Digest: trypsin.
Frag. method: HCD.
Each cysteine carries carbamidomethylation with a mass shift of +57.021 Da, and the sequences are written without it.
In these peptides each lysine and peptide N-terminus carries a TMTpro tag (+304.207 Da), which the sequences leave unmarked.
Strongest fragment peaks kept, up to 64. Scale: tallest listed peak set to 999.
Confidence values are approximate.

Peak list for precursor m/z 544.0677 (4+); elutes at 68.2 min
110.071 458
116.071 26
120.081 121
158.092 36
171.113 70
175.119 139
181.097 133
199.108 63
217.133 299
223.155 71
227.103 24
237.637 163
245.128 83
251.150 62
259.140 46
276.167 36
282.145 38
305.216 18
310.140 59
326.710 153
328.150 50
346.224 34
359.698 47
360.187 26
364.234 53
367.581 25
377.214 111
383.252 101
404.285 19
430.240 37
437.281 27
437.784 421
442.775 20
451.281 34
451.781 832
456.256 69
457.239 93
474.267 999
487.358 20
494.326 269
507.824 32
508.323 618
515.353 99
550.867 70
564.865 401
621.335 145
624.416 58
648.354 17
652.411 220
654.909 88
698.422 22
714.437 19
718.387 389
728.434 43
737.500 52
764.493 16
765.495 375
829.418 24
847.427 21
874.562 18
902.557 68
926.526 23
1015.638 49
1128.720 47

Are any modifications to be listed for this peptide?
No, there is none to report.

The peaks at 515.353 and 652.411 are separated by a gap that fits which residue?
Delta = 137.058; match: histidine (H) (residue mass 137.059).

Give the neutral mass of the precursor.
2172.242 Da, obtained as 4 × (m/z − 1.00728).

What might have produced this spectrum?
PLHLHIIPTEPFPTTR
Certainty: confident, 99%

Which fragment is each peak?
474.267 is y4; 451.781 is b5(2+); 508.323 is b6(2+); 110.071 is Imm-H; 564.865 is b7(2+); 718.387 is y6; 765.495 is b4; 217.133 is internal PF-CO; 652.411 is b3; 237.637 is y4(2+); 326.710 is b3(2+); 621.335 is y5; 175.119 is y1; 181.097 is internal PT-H2O; 120.081 is Imm-F; 377.214 is y3; 383.252 is b4(2+); 515.353 is b2; 457.239 is y4-NH3; 654.909 is b9-H2O(2+); 245.128 is internal PF; 223.155 is internal LH-CO; 171.113 is internal PT-CO; 456.256 is y4-H2O; 902.557 is b5; 199.108 is internal PT; 251.150 is internal LH; 310.140 is internal PTE-H2O; 624.416 is a3; 364.234 is internal LHL; 737.500 is a4; 328.150 is internal PTE; 1015.638 is b6; 1128.720 is b7; 359.698 is y6(2+); 259.140 is y2-NH3; 728.434 is b10(2+); 276.167 is y2; 158.092 is y1-NH3; 360.187 is y3-NH3; 227.103 is internal EP; 829.418 is y7-H2O; 847.427 is y7; 442.775 is b5-H2O(2+); 487.358 is a2; 874.562 is a5; 305.216 is tag ion

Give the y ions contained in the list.
y1, y2, y3, y4, y5, y6 and y7.

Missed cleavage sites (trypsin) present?
None were missed.

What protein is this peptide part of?
RNA helicase aquarius (AQR, O60306), residues 1327 to 1342.

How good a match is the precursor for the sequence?
The theoretical m/z is 544.0668, which gives an error of +1.7 ppm.